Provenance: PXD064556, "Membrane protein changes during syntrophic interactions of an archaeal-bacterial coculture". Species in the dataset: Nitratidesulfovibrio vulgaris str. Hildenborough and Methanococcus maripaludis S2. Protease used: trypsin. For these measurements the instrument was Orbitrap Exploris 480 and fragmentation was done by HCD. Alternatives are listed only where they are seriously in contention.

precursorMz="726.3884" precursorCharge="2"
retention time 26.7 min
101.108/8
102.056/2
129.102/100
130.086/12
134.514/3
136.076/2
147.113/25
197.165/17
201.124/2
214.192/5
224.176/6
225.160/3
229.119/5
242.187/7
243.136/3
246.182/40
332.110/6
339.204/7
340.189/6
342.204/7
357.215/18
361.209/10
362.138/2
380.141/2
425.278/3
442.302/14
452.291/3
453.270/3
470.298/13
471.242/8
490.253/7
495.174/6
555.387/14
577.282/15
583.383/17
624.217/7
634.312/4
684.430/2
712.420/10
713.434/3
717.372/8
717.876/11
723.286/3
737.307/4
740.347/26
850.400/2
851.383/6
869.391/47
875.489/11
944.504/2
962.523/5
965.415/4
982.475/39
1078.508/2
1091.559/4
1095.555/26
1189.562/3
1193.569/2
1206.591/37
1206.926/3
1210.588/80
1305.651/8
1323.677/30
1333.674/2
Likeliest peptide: KIDLIEYSEDVK [high]
Calculated mass: 1450.7555 Da | Precursor error: +4.6 ppm | Backbone bonds with an ion: 11 of 11 | From protein: Probable transcription termination protein NusA (nusA, Q6LXI5) | Residues: 64-75 | Species: Methanococcus maripaludis | Observed mass: 1450.762 Da
Identified fragments:
101.108 → a1
102.056 → imm. E
129.102 → y1-18
130.086 → y1-17
136.076 → imm. Y
147.113 → y1
201.124 → internal ID-28
214.192 → a2
224.176 → b2-18
225.160 → b2-17
229.119 → internal ID
242.187 → b2
243.136 → internal IE
246.182 → y2
332.110 → internal SED
339.204 → b3-18
340.189 → b3-17
342.204 → internal IDL
357.215 → b3
361.209 → y3
442.302 → a4
452.291 → b4-18
453.270 → b4-17
470.298 → b4
490.253 → y4
495.174 → internal YSED
555.387 → a5
577.282 → y5
583.383 → b5
684.430 → a6
712.420 → b6
717.876 → precursor-17(2+)
740.347 → y6
851.383 → y7-18
869.391 → y7
875.489 → b7
944.504 → b8-18
962.523 → b8
982.475 → y8
1091.559 → b9
1095.555 → y9
1189.562 → b10-17
1193.569 → y10-17
1206.591 → b10
1210.588 → y10
1305.651 → b11
1323.677 → y11